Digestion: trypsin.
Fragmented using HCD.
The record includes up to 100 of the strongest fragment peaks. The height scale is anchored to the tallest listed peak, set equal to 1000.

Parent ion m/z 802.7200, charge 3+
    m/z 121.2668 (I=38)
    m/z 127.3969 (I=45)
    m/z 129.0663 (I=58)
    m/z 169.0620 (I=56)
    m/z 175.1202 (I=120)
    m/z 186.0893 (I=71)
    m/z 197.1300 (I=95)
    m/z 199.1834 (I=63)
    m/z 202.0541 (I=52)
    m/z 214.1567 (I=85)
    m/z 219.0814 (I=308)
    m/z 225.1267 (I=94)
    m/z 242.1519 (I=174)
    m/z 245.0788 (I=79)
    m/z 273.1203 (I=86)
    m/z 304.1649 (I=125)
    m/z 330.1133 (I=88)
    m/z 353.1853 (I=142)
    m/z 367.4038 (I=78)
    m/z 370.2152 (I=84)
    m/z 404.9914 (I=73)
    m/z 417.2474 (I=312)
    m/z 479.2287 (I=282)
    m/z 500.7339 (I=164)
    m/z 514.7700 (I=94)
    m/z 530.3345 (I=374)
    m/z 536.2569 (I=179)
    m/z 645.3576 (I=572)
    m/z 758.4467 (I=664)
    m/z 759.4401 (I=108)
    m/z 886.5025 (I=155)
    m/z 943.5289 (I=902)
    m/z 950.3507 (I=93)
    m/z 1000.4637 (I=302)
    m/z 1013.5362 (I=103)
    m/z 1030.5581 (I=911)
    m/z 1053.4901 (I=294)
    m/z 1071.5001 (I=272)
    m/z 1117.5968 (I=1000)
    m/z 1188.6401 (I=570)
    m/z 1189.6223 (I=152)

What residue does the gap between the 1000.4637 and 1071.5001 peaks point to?
Gap 71.0364: alanine (A), residue mass 71.0371.

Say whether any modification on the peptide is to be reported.
Modified: yes (oxidation on M11).

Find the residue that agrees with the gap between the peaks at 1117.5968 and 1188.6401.
Observed 71.0433, residue mass 71.0371, matched to alanine (A).

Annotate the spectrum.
{"175.1202": "y1", "304.1649": "y2", "417.2474": "y3", "530.3345": "y4", "645.3576": "y5", "758.4467": "y6", "886.5025": "y7", "943.5289": "y8", "1030.5581": "y9", "1117.5968": "y10", "1188.6401": "y11", "242.1519": "b2", "370.2152": "b3", "1000.4637": "b9", "1071.5001": "b10", "1013.5362": "y9-NH3", "225.1267": "b2-NH3", "353.1853": "b3-NH3", "1053.4901": "b10-H2O", "214.1567": "a2", "186.0893": "int. QG", "219.0814": "int. AM[+15.9949]", "245.0788": "int. ED", "273.1203": "int. QGS"}

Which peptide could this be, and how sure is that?
#1 QLQGSIEDEAM[+15.9949]ASSGQIDLLER (prob. 90%)